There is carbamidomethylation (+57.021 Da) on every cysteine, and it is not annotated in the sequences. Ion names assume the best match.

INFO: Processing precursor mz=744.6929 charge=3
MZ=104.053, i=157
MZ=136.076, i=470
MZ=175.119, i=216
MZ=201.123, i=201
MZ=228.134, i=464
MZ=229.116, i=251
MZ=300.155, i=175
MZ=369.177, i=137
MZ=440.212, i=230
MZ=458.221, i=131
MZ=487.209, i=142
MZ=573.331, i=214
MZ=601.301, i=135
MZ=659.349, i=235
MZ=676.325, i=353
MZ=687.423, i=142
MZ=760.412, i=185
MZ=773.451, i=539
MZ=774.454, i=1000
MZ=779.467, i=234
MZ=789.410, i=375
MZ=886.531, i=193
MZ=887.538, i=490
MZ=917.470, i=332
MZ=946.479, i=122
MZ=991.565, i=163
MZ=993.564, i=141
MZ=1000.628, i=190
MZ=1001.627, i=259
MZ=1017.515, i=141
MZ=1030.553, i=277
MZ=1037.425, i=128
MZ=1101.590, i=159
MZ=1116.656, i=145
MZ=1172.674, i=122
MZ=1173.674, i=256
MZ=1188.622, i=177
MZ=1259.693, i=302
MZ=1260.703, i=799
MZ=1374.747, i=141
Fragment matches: y7 (779.467), y9 (993.564), b11 (1037.425), Imm-M (104.053)
Sequence: ANSGHPGMPMGMADVATVLFTK
Assignment confidence: tentative, 60%

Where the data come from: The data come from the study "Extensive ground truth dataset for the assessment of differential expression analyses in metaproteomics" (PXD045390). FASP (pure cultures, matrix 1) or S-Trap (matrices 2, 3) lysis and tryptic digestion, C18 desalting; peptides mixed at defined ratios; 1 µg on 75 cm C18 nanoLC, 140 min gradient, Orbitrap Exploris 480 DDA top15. Enzyme used for proteolysis: trypsin. Data were collected with HCD fragmentation on Orbitrap Exploris 480.